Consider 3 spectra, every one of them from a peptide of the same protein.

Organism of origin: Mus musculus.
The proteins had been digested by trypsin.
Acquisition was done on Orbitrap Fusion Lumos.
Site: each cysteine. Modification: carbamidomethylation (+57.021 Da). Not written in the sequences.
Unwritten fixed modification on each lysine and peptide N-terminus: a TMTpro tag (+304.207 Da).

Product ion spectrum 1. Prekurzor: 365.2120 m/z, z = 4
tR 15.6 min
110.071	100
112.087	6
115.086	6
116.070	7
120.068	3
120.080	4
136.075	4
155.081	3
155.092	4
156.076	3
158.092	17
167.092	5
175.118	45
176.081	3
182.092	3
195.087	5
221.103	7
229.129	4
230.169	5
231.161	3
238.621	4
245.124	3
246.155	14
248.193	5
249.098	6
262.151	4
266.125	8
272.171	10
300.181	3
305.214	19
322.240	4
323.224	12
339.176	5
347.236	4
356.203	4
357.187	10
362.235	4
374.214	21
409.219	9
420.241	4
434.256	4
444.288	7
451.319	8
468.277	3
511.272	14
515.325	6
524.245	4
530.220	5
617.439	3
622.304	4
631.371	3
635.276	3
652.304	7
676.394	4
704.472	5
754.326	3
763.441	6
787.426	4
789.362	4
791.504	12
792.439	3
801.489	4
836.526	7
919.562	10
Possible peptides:
* RALSSQHQAR, 99%
Annotation:
110.071 imm(H)
112.087 imm(R-NH3)
158.092 y1-NH3
175.118 y1
229.129 y2-NH3
231.161 b1 2+
246.155 y2
266.125 int. QH
305.214 tag ion
323.224 b3 2+
356.203 y3-H2O
357.187 y3-NH3
374.214 y3
511.272 y4
515.325 b2-NH3
617.439 a3
622.304 y5-NH3
801.489 b5-H2O

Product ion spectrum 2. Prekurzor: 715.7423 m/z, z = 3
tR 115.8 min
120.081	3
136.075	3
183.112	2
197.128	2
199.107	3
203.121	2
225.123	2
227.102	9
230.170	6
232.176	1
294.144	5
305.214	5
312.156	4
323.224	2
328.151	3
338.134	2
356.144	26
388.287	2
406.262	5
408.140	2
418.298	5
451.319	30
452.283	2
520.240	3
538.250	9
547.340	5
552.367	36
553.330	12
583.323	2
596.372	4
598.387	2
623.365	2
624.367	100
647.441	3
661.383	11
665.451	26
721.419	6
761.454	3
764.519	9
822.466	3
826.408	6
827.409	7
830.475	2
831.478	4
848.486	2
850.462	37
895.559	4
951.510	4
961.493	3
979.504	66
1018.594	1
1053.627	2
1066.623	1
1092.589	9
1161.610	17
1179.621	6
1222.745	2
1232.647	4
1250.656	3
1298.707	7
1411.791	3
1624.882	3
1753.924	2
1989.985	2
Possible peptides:
* TFAPEEISAMVLTK, 99%
Annotation:
120.081 imm(F)
199.107 int. PE-CO
227.102 int. PE
305.214 tag ion
338.134 int. PEE-H2O
356.144 int. PEE
406.262 b1
451.319 y1
552.367 y2
553.330 b2
596.372 a3
624.367 b3
647.441 y3-H2O
665.451 y3
721.419 b4
764.519 y4
822.466 a5
850.462 b5
895.559 y5
951.510 a6
961.493 b6-H2O
979.504 b6
1053.627 y7
1092.589 b7
1161.610 b8-H2O
1179.621 b8
1232.647 b9-H2O
1250.656 b9

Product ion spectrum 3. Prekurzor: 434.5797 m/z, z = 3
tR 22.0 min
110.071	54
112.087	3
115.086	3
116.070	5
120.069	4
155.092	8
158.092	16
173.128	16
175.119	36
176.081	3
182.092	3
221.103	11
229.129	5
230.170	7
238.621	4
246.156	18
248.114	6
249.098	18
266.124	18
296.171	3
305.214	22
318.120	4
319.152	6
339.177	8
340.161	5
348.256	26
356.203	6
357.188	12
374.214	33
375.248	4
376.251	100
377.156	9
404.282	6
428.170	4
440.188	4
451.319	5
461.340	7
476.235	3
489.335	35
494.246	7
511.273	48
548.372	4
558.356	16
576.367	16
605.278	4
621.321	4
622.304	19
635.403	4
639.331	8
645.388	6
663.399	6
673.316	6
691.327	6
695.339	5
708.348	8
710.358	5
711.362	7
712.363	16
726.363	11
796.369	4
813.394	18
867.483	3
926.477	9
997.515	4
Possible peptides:
* ALSSQHQAR, 99%
Annotation:
110.071 imm(H)
112.087 imm(R-NH3)
158.092 y1-NH3
175.119 y1
229.129 y2-NH3
246.156 y2
266.124 int. QH
305.214 tag ion
348.256 a1
356.203 y3-H2O
357.188 y3-NH3
374.214 y3
376.251 b1
440.188 int. SSQH
461.340 a2
489.335 b2
494.246 y4-NH3
511.273 y4
548.372 a3
558.356 b3-H2O
576.367 b3
622.304 y5-NH3
635.403 a4
639.331 y5
645.388 b4-H2O
663.399 b4
708.348 y6-H2O
726.363 y6
796.369 y7-NH3
813.394 y7
926.477 y8

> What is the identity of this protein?
Endoplasmic reticulum chaperone BiP (Hspa5, P20029).

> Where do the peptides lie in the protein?
TFAPEEISAMVLTK (140-153), RALSSQHQAR (298-307), ALSSQHQAR (299-307).

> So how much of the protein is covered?
The coverage comes to 24 of 655 residues, or 4%.